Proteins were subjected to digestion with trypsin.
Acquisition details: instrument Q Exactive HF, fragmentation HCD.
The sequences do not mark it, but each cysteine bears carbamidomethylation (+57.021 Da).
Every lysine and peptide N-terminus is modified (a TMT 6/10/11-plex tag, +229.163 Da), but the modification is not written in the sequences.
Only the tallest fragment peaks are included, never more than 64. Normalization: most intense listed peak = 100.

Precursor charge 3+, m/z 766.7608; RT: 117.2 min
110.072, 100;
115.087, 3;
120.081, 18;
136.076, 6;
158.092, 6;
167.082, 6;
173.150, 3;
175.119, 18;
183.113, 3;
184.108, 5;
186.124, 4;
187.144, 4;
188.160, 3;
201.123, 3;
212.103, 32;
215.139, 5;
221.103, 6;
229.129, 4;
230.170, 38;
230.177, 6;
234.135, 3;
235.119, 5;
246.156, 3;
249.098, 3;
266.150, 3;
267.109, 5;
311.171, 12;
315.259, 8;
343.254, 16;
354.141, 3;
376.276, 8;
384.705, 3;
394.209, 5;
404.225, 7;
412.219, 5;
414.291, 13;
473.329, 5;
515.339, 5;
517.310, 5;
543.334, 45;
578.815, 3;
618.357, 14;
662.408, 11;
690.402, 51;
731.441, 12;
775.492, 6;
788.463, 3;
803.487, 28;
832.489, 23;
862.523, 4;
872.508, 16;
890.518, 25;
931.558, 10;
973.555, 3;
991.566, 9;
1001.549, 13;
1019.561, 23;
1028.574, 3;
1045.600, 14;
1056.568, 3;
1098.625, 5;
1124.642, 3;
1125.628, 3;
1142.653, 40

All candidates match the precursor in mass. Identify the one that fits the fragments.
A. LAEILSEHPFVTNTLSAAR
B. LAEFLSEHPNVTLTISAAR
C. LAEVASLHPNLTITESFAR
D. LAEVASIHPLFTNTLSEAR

B, LAEFLSEHPNVTLTISAAR. Series b and y, matched ions: 8 for A, 18 for B, 6 for C and 5 for D.

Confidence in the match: very high
Fragment ions:
m/z 110.072: imm(H)
m/z 690.402: b4
m/z 543.334: b3
m/z 1142.653: y11
m/z 230.170: tag ion
m/z 212.103: internal PN
m/z 803.487: b5
m/z 890.518: b6
m/z 832.489: y8
m/z 1019.561: b7
m/z 175.119: y1
m/z 120.081: imm(F)
m/z 872.508: b6-H2O
m/z 343.254: b1
m/z 618.357: y6
m/z 1045.600: y10
m/z 414.291: b2
m/z 1001.549: b7-H2O
m/z 731.441: y7
m/z 311.171: internal PNV
m/z 662.408: a4
m/z 931.558: y9
m/z 991.566: a7
m/z 315.259: a1
m/z 404.225: y4
m/z 158.092: y1-NH3
m/z 775.492: a5
m/z 515.339: a3
m/z 517.310: y5
m/z 215.139: internal TL
m/z 412.219: internal PNVT
m/z 235.119: internal HP
m/z 184.108: internal PN-CO
m/z 267.109: internal EH
m/z 862.523: a6
m/z 229.129: y2-NH3
m/z 187.144: internal TL-CO
m/z 1125.628: y11-NH3
m/z 578.815: b8²⁺
m/z 1124.642: y11-H2O
m/z 246.156: y2
m/z 183.113: internal LS-H2O
m/z 354.141: internal SEH
m/z 1028.574: y10-NH3
m/z 249.098: internal EH-H2O
m/z 201.123: internal LS